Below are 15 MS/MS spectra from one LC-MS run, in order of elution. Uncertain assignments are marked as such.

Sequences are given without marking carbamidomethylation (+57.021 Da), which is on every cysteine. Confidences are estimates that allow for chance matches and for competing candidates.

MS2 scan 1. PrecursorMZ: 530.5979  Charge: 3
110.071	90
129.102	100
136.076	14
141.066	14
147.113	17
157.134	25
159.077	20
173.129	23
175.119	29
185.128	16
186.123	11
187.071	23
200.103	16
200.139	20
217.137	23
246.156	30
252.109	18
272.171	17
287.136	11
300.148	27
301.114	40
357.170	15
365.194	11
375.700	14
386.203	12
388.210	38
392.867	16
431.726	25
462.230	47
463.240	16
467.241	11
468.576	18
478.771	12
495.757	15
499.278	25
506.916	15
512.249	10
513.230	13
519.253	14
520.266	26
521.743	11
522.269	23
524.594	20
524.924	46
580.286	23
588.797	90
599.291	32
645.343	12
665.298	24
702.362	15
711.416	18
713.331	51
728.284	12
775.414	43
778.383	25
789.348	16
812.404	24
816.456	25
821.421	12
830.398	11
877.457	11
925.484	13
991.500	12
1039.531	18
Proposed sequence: ADNIHNIVNHSEAR
Reliability: firm, 99%
PTMs: none
Molecular formula: C65H104N24O23
Mass error: +0.8 ppm
Explained intensity: 54%
Peak labels: 110.071 imm. H; 159.077 a2+; 175.119 y1+; 187.071 b2+; 246.156 y2+; 252.109 internal HN; 300.148 y5++; 301.114 b3+; 357.170 y6++; 365.194 internal NIH; 462.230 y4+; 468.576 y12+++; 506.916 y13+++; 520.266 y9++; 524.594 precursor-H2O+++; 524.924 precursor-NH3+++; 580.286 y10-NH3++; 588.797 y10++; 599.291 y5+; 645.343 y11++; 665.298 b6+; 702.362 y12++; 713.331 y6+; 778.383 b7+; 812.404 y7+; 877.457 b8+; 925.484 y8+; 991.500 b9+; 1039.531 y9+

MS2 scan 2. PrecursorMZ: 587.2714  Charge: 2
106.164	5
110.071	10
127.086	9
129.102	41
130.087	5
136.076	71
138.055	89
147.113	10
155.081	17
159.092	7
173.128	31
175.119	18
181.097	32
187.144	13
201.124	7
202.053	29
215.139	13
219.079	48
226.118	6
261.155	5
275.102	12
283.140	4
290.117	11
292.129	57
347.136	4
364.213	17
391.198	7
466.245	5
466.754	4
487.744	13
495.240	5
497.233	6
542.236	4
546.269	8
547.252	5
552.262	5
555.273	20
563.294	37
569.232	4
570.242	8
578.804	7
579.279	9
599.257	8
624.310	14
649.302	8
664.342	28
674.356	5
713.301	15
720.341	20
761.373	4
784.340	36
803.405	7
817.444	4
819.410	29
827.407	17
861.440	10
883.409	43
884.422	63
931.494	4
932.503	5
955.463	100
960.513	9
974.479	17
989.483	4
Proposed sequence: AM(+15.99)AGYTPYQR
Reliability: firm, 99%
PTMs: oxidation on M2
Molecular formula: C51H76N14O16S
Mass error: -0.2 ppm
Explained intensity: 44%
Peak labels: 136.076 imm. Y; 155.081 b2-CH4SO+; 175.119 y1+; 219.079 b2+; 226.118 b3-CH4SO+; 283.140 b4-CH4SO+; 290.117 b3+; 292.129 internal AGY; 347.136 b4+; 466.245 y3+; 546.269 y4-NH3+; 547.252 b6-CH4SO+; 555.273 precursor-CH4SO++; 563.294 y4+; 664.342 y5+; 827.407 y6+; 884.422 y7+; 955.463 y8+

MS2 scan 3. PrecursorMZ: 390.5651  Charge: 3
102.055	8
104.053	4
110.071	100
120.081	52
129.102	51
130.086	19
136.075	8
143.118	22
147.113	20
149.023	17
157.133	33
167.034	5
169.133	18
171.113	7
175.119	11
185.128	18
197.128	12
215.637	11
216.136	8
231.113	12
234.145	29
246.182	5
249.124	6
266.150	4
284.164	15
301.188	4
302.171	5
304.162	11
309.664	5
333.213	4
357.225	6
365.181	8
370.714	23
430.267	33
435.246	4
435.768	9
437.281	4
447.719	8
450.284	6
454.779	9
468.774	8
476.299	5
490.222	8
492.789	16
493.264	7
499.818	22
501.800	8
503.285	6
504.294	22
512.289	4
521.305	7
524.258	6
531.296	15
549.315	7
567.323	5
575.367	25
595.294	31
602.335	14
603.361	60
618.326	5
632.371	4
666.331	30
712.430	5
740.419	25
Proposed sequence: RISFVHPVSK
Reliability: firm, 99%
PTMs: none
Molecular formula: C54H88N16O13
Mass error: +1.5 ppm
Explained intensity: 59%
Peak labels: 110.071 imm. H; 120.081 imm. F; 129.102 y1-H2O+; 130.086 y1-NH3+; 147.113 y1+; 169.133 internal PV-CO; 197.128 internal PV; 215.637 y4++; 216.136 y2-H2O+; 234.145 y2+; 284.164 y5++; 333.213 y3+; 357.225 b3+; 370.714 b6++; 430.267 y4+; 468.774 b8++; 476.299 a4+; 503.285 b9-H2O++; 504.294 b4+; 512.289 b9++; 549.315 y5-H2O+; 567.323 y5+; 575.367 a5+; 603.361 b5+; 712.430 a6+; 740.419 b6+

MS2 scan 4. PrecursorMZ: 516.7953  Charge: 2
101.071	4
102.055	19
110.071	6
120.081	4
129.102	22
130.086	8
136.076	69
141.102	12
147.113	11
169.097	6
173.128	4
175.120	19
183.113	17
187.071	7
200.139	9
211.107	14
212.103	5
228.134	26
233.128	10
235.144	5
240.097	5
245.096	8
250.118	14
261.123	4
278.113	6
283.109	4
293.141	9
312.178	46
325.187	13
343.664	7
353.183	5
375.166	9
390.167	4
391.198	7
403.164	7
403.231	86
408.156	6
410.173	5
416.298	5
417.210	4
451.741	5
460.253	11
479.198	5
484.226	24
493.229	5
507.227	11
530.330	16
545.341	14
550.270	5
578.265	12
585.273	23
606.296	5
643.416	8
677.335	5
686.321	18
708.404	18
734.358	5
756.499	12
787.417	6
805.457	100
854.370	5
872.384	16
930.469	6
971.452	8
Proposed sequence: LNPYELKR
Reliability: firm, 99%
PTMs: none
Molecular formula: C47H77N13O13
Mass error: -0.3 ppm
Explained intensity: 50%
Peak labels: 102.055 imm. E; 136.076 imm. Y; 175.120 y1+; 200.139 a2+; 211.107 b2-NH3+; 212.103 internal NP; 228.134 b2+; 233.128 internal PY-CO; 261.123 internal PY; 325.187 b3+; 375.166 internal NPY; 390.167 internal PYE; 403.231 y6++; 416.298 y3+; 451.741 y7-NH3++; 460.253 y7++; 545.341 y4+; 708.404 y5+; 805.457 y6+
Apparently also in the isolation window: APM(+15.99)YVVGETTGDHR [z=3] - 169.097 b2+; 312.178 y2+; 479.198 b4+; 484.226 y4+; 578.265 b5+; 585.273 y5+; 677.335 b6+; 686.321 y6+; 734.358 b7+; 872.384 y8+; 971.452 y9+

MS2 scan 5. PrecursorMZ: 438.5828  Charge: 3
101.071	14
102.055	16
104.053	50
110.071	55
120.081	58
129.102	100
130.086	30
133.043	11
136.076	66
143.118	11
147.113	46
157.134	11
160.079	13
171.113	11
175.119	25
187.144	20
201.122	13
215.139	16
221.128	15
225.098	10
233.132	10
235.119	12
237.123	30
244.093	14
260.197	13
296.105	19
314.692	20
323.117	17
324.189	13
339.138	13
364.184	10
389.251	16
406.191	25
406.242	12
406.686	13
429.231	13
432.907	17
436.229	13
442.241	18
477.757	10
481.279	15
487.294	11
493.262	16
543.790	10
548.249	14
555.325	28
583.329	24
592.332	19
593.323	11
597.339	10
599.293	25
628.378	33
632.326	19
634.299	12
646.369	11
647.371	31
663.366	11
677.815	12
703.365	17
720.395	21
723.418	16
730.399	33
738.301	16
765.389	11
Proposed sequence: KVNEIFGHTLR
Reliability: firm, 99%
PTMs: none
Molecular formula: C59H96N18O16
Mass error: +1.1 ppm
Explained intensity: 21%
Peak labels: 102.055 imm. E; 110.071 imm. H; 120.081 imm. F; 175.119 y1+; 389.251 y3+; 432.907 precursor-NH3+++; 477.757 y8-H2O++; 543.790 y9++; 583.329 y5+; 593.323 y10++; 730.399 y6+

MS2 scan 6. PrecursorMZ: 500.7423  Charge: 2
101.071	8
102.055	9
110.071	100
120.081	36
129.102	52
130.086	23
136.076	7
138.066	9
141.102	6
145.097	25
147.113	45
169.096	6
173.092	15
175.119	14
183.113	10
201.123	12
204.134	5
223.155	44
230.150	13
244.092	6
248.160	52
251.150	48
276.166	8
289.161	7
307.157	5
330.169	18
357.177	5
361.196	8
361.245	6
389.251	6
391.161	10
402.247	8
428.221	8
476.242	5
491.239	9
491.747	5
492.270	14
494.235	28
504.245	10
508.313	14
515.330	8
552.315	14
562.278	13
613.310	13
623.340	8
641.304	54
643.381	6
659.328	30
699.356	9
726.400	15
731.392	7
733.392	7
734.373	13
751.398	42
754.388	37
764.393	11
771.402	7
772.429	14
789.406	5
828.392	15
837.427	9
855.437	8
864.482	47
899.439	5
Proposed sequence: TAEM(+15.99)YLTR
Reliability: good, 90%
PTMs: oxidation on M4
Molecular formula: C42H69N11O15S
Mass error: +0.5 ppm
Explained intensity: 12%
Peak labels: 102.055 imm. E; 136.076 imm. Y; 145.097 a2+; 173.092 b2+; 175.119 y1+; 276.166 y2+; 389.251 y3+; 552.315 y4+; 699.356 y5+; 764.393 y6-CH4SO+; 828.392 y6+; 899.439 y7+
Apparently also in the isolation window: TLKETSALPAVCGR [z=3] - 491.239 y4+; 562.278 y5+; 659.328 y6+; 731.392 b7+

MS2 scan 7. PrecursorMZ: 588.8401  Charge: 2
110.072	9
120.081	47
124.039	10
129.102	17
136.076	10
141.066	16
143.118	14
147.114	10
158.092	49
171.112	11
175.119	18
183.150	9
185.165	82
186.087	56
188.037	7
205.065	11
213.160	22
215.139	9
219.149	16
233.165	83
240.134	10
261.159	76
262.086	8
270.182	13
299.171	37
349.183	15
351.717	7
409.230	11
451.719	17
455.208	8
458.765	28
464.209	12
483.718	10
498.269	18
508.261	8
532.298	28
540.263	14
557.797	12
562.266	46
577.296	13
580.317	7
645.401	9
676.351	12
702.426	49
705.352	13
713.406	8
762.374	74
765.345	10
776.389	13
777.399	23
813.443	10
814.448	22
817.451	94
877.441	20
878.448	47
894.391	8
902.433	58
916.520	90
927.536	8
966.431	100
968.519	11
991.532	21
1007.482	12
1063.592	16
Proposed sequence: IFVDGGATLKR
Reliability: firm, 99%
PTMs: none
Molecular formula: C53H89N15O15
Mass error: -0.5 ppm
Explained intensity: 40%
Peak labels: 120.081 imm. F; 158.092 y1-NH3+; 175.119 y1+; 186.087 internal GGA; 233.165 a2+; 261.159 b2+; 351.717 y7++; 409.230 y8++; 458.765 y9++; 532.298 y10++; 645.401 y6+; 702.426 y7+; 817.451 y8+; 916.520 y9+; 1063.592 y10+
Apparently also in the isolation window: VIGM(+15.99)GGALDSSR [z=2] - 213.160 b2+; 270.182 b3+; 349.183 y3+; 464.209 y4+; 577.296 y5+; 705.352 y7+; 762.374 y8+; 966.431 y10+

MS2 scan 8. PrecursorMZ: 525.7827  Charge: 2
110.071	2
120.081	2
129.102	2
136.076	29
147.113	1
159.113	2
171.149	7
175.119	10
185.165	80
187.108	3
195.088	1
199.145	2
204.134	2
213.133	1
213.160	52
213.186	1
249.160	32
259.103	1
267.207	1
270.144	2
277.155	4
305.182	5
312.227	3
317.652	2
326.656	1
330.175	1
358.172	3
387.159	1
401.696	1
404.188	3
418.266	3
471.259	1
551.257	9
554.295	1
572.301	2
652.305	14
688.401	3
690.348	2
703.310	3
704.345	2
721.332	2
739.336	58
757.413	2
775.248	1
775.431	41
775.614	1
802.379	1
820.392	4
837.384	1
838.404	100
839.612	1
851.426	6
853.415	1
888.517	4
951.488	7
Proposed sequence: VIVSTFNDR
Reliability: firm, 99%
PTMs: none
Molecular formula: C46H75N13O15
Mass error: +0.3 ppm
Explained intensity: 66%
Peak labels: 120.081 imm. F; 159.113 internal VS-CO; 175.119 y1+; 185.165 a2+; 187.108 internal VS; 213.160 b2+; 312.227 b3+; 317.652 y5-H2O++; 326.656 y5++; 387.159 y3-NH3+; 404.188 y3+; 551.257 y4+; 652.305 y5+; 721.332 y6-H2O+; 739.336 y6+; 820.392 y7-H2O+; 838.404 y7+; 951.488 y8+
Apparently also in the isolation window: YISGNVLTGK [z=2] - 147.113 y1+; 204.134 y2+; 277.155 b2+; 305.182 y3+; 418.266 y4+; 688.401 y7+; 775.431 y8+; 888.517 y9+

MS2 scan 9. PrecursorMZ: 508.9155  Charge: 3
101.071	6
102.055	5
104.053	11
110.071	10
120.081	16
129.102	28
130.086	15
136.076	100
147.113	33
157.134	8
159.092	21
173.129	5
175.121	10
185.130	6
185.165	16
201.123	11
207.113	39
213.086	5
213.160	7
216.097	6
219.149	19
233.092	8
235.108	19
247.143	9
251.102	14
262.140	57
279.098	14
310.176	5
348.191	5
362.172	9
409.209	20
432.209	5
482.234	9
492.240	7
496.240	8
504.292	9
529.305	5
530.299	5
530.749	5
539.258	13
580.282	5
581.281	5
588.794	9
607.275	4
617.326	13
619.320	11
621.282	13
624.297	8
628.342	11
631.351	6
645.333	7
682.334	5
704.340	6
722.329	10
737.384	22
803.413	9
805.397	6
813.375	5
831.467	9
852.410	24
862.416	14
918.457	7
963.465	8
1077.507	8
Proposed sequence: RFMGETWDQVQK
Reliability: good, 90%
PTMs: none
Molecular formula: C67H101N19O20S
Mass error: +3.7 ppm
Explained intensity: 21%
Peak labels: 101.071 imm. Q; 102.055 imm. E; 104.053 imm. M; 120.081 imm. F; 129.102 y1-H2O+; 130.086 y1-NH3+; 147.113 y1+; 159.092 imm. W; 492.240 b4+; 617.326 y5+; 621.282 b5+; 722.329 b6+
Apparently also in the isolation window: YDLQDAYK [z=2] - 279.098 b2+; 310.176 y2+; 496.240 y4+; 624.297 y5+; 737.384 y6+; 852.410 y7+

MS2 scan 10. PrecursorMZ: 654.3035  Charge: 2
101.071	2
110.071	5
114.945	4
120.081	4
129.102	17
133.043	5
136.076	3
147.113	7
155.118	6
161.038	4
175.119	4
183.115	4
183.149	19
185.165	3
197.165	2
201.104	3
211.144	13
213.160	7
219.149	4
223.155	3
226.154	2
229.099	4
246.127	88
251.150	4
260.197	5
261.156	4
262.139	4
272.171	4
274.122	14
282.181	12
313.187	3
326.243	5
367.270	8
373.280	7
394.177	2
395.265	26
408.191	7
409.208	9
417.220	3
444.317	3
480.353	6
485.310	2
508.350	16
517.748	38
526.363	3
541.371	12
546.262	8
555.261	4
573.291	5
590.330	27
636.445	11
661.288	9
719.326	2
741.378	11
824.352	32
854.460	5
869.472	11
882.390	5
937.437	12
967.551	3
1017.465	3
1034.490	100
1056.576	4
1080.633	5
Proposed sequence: CIPLYDENQR
Reliability: firm, 99%
PTMs: only the fixed ones
Molecular formula: C55H86N16O19S
Mass error: -3.9 ppm
Explained intensity: 53%
Peak labels: 101.071 imm. Q; 133.043 a1+; 136.076 imm. Y; 175.119 y1+; 183.149 internal IP-CO; 211.144 internal IP; 246.127 a2+; 274.122 b2+; 417.220 y3+; 517.748 y8++; 546.262 y4+; 661.288 y5+; 824.352 y6+; 937.437 y7+; 1017.465 y8-NH3+; 1034.490 y8+

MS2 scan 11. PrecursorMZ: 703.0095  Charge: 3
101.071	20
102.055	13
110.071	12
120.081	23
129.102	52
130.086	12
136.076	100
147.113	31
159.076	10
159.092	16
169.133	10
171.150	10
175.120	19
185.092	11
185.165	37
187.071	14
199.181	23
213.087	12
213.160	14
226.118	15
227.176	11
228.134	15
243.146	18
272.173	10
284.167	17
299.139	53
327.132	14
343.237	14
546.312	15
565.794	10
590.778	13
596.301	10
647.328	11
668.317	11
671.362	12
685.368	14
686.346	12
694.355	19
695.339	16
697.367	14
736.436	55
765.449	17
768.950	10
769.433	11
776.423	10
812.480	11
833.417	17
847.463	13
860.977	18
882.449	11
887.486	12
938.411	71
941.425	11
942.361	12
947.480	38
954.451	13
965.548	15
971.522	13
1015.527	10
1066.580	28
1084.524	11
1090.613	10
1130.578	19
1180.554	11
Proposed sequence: YYENGEWVTTQPLEIHK
Reliability: good, 90%
PTMs: none
Molecular formula: C97H139N23O30
Mass error: +0.4 ppm
Explained intensity: 38%
Peak labels: 101.071 imm. Q; 102.055 imm. E; 110.071 imm. H; 129.102 y1-H2O+; 130.086 y1-NH3+; 136.076 imm. Y; 147.113 y1+; 159.092 imm. W; 284.167 y2+; 299.139 a2+; 327.132 b2+; 736.436 y6+; 847.463 y7-NH3+; 942.361 b7+; 965.548 y8+; 1066.580 y9+

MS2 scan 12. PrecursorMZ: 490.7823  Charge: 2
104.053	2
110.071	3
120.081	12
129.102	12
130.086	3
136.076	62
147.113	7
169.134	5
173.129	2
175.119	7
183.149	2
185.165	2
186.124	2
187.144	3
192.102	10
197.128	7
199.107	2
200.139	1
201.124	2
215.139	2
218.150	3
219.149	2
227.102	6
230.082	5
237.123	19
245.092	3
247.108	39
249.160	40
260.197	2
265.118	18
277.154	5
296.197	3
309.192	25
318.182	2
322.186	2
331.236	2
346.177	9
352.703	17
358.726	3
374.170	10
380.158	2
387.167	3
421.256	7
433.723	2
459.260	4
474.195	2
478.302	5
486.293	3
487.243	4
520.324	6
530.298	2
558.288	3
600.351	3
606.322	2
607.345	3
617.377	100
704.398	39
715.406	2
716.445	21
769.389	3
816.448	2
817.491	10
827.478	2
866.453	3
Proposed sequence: YTVPVVFR
Reliability: firm, 99%
PTMs: none
Molecular formula: C48H73N11O11
Mass error: +1.0 ppm
Explained intensity: 61%
Peak labels: 120.081 imm. F; 136.076 imm. Y; 169.134 internal VP-CO; 173.129 internal TV-CO; 175.119 y1+; 197.128 internal VP; 201.124 internal TV; 237.123 a2+; 247.108 b2-H2O+; 265.118 b2+; 296.197 internal VPV; 309.192 y5++; 322.186 y2+; 346.177 b3-H2O+; 358.726 y6++; 421.256 y3+; 520.324 y4+; 600.351 y5-NH3+; 617.377 y5+; 716.445 y6+; 817.491 y7+
Apparently also in the isolation window: YIPEFIAK [z=2] - 147.113 y1+; 218.150 y2+; 277.154 b2+; 331.236 y3+; 478.302 y4+; 607.345 y5+; 704.398 y6+

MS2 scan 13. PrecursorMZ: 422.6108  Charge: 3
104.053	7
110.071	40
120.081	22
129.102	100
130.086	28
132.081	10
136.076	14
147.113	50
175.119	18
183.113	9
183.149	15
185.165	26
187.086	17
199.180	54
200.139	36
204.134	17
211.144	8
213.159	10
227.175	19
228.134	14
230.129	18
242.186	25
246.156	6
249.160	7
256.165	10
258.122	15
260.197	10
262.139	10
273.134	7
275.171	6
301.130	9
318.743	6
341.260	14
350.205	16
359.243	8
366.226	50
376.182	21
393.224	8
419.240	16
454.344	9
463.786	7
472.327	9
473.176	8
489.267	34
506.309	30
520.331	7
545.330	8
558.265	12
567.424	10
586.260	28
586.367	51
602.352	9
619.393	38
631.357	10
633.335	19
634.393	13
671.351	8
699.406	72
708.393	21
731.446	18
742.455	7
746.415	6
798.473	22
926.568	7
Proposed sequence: ILLKVPIINDK
Reliability: tentative, 50%
Also possible: LLLKVPIINDK - tentative, 50%
These differ only by I and L, which have the same mass.
Peak labels, assuming the first: 129.102 y1-H2O+; 130.086 y1-NH3+; 147.113 y1+; 199.180 a2+; 227.175 b2+; 262.139 y2+; 350.205 y6++; 376.182 y3+; 463.786 y8++; 489.267 y4+; 520.331 y9++; 567.424 b5+; 602.352 y5+; 699.406 y6+; 798.473 y7+; 926.568 y8+
Apparently also in the isolation window: HYDGLLK [z=2] - 260.197 y2+; 301.130 b2+; 473.176 b4+; 545.330 y5+; 586.260 b5+; 708.393 y6+

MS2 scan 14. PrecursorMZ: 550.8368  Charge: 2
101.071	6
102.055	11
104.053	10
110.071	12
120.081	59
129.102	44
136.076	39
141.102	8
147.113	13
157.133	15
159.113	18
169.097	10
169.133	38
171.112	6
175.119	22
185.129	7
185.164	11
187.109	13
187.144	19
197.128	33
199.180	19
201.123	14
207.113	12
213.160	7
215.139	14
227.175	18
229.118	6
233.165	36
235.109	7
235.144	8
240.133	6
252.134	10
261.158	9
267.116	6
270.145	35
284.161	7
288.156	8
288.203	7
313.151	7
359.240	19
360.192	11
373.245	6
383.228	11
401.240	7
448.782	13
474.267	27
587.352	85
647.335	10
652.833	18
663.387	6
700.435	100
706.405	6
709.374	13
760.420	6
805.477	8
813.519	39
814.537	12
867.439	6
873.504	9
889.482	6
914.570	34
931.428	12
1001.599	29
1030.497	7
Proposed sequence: VSTLIIDAIR
Reliability: firm, 99%
PTMs: none
Molecular formula: C49H89N13O15
Mass error: -1.0 ppm
Explained intensity: 56%
Peak labels: 157.133 internal AI-CO; 159.113 a2+; 169.097 b2-H2O+; 175.119 y1+; 185.129 internal AI; 187.109 b2+; 187.144 internal TL-CO; 197.128 internal TL-H2O; 199.180 internal LI-CO; 201.123 internal ID-CO; 215.139 internal TL; 227.175 internal LI; 229.118 internal ID; 270.145 b3-H2O+; 288.156 b3+; 288.203 y2+; 359.240 y3+; 373.245 a4+; 383.228 b4-H2O+; 401.240 b4+; 448.782 y8-H2O++; 474.267 y4+; 587.352 y5+; 700.435 y6+; 813.519 y7+; 914.570 y8+; 1001.599 y9+

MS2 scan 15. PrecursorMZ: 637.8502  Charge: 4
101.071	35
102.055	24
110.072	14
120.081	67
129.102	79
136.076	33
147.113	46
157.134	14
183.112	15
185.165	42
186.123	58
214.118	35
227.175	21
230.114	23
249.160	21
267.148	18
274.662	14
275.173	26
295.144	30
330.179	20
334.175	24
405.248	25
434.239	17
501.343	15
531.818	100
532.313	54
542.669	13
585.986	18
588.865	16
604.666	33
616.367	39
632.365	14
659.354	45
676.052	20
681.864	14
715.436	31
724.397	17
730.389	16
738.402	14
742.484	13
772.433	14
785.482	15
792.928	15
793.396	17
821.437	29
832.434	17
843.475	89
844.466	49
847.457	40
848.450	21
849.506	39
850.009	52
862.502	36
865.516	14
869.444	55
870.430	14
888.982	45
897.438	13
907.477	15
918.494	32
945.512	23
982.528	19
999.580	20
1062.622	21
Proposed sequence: TGKFPQISATNKGEVQFVDLIGAK
Reliability: good, 90%
PTMs: none
Molecular formula: C115H186N30O35
Mass error: +0.8 ppm
Explained intensity: 31%
Peak labels: 101.071 imm. Q; 102.055 imm. E; 120.081 imm. F; 129.102 y1-H2O+; 147.113 y1+; 275.173 y3+; 330.179 b6++; 434.239 b4+; 501.343 y5+; 616.367 y6+; 659.354 b6+; 715.436 y7+; 730.389 b14++; 772.433 b7+; 862.502 y8+; 888.982 y17++; 945.512 y18++

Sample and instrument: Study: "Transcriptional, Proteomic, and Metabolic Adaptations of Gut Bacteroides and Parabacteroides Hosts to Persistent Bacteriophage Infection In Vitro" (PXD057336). The study asks how gut Bacteroides and Parabacteroides hosts adapt to persistent phage infection (crAss-like and other phages), allowing phage and host to coexist. Four phage-host pairs were serially co-cultured with phage, or without phage as controls, for 5 days in FAB medium, with 4 biological replicates each. Cell pellets and culture supernatants were collected at mid-log phase on day 5 for proteomics. Cleavage enzyme: trypsin. Acquisition details: instrument Orbitrap Exploris 480, fragmentation HCD.